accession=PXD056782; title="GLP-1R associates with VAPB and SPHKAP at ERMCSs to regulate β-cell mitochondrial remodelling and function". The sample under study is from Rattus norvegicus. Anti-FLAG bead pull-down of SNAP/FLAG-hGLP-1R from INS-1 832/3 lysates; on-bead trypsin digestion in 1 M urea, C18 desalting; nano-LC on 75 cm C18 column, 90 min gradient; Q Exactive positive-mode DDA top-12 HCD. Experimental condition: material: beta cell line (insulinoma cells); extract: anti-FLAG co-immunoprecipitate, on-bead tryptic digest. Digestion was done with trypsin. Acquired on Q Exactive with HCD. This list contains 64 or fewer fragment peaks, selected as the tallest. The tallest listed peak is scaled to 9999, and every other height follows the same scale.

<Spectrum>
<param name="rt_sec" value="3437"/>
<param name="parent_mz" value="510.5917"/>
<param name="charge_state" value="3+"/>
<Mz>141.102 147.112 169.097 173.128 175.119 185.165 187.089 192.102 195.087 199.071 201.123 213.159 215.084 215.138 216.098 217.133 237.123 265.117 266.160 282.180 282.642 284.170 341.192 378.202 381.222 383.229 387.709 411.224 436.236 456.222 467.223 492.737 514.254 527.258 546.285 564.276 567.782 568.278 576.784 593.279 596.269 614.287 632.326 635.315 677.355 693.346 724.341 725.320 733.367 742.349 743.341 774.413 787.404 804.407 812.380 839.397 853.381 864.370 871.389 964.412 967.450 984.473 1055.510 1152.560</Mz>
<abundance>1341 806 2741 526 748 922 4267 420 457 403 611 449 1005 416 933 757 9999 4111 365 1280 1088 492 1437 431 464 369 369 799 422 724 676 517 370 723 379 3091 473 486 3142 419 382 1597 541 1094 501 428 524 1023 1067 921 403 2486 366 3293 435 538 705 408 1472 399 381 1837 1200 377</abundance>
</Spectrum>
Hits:
1. TYIPALEQSADGHK [99%]
Formula: C67H104N18O23; Matched intensity: 57%; Bonds covered: 12 of 13; Protein: RNA-binding protein 10 (Rbm10, P70501); Position in protein: 536-549
Peak identities: 141.102 internal PA-CO, 147.112 y1+, 169.097 internal PA, 195.087 internal GH, 216.098 internal QS, 237.123 a2+, 265.117 b2+, 266.160 y2-H2O+, 282.180 internal IPA, 284.170 y2+, 341.192 y3+, 378.202 b3+, 411.224 internal PALE, 456.222 y4+, 492.737 y9++, 527.258 y5+, 546.285 b5+, 567.782 y11-H2O++, 576.784 y11++, 614.287 y6+, 724.341 y7-H2O+, 725.320 y7-NH3+, 742.349 y7+, 853.381 y8-H2O+, 871.389 y8+, 967.450 y9-NH3+, 984.473 y9+, 1055.510 y10+, 1152.560 y11+